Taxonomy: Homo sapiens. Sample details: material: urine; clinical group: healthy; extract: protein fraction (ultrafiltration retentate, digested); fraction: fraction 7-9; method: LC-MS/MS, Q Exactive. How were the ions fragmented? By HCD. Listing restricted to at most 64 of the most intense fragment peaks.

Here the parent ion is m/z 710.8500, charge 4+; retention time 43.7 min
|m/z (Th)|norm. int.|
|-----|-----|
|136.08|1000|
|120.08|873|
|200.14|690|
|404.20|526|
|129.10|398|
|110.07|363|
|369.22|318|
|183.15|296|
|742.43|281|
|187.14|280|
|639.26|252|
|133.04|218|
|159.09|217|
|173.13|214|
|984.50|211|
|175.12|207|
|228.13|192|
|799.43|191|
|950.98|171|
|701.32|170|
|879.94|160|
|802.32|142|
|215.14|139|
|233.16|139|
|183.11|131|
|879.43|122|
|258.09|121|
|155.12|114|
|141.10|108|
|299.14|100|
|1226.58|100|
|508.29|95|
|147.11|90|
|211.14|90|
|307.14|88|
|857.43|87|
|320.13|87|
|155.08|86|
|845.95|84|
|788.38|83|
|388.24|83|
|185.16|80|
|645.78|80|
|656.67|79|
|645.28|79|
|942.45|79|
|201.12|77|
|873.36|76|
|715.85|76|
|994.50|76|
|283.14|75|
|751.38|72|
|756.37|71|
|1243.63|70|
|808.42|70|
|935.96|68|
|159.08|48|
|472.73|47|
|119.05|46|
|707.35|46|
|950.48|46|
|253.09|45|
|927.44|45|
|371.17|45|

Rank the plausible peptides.
FLC[Carbamidomethyl]AM[Oxidation]YAPIC[Carbamidomethyl]TLEFLHDPIKPC[Carbamidomethyl]K
Reliability: 99%

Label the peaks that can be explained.
110.07: imm. H
120.08: imm. F
129.10: y_1-H2O
133.04: imm. C(cam)
136.08: imm. Y
147.11: y_1
183.15: internal PI-CO
187.14: internal TL-CO
211.14: internal PI
215.14: internal TL
233.16: a_2
253.09: internal HD
258.09: internal PC[Carbamidomethyl]
307.14: y_2
371.17: internal PIC[Carbamidomethyl]
404.20: y_3
639.26: b_5
656.67: y_16³⁺
742.43: y_6
799.43: y_13²⁺
802.32: b_6
873.36: b_7
879.43: y_14²⁺
935.96: y_15²⁺
984.50: y_16²⁺
994.50: y_8

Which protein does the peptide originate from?
Secreted frizzled-related protein 4 (SFRP4, Q6FHJ7), residues 76 to 98.

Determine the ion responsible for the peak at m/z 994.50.
m/z 994.50 represents y_8, namely the last 8 residues (HDPIKPCK), charge 1+.

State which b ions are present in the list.
b5, b6 and b7.